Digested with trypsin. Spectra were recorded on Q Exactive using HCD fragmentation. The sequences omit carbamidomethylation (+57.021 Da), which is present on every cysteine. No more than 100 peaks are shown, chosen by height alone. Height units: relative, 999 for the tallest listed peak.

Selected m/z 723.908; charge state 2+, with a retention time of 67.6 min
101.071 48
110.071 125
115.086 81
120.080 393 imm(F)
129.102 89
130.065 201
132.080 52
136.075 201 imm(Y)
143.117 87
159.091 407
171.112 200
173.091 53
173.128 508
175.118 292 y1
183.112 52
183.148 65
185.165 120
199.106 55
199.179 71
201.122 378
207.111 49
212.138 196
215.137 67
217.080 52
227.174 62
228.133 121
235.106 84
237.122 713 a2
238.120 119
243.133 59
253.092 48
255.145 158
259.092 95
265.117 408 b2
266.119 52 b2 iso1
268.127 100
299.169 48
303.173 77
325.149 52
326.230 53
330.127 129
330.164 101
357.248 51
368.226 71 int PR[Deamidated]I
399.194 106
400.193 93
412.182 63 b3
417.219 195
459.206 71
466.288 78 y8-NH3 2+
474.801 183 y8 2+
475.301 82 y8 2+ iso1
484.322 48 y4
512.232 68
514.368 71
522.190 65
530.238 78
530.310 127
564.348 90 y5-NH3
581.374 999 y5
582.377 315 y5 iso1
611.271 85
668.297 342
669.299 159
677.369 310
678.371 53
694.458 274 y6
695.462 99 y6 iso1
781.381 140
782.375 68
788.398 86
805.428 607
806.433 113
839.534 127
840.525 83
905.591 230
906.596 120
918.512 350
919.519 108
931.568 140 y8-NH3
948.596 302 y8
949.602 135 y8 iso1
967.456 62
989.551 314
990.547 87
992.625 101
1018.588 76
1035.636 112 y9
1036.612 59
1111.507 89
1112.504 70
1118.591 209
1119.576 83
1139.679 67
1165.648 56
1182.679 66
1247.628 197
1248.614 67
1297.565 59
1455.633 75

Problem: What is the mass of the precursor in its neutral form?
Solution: Applying (m/z − 1.00728) × 2 yields 1445.801 Da.

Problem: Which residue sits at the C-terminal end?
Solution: Arginine [R].

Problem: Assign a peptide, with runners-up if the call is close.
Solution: TYFSPR[Deamidated]IPPLVR - fairly high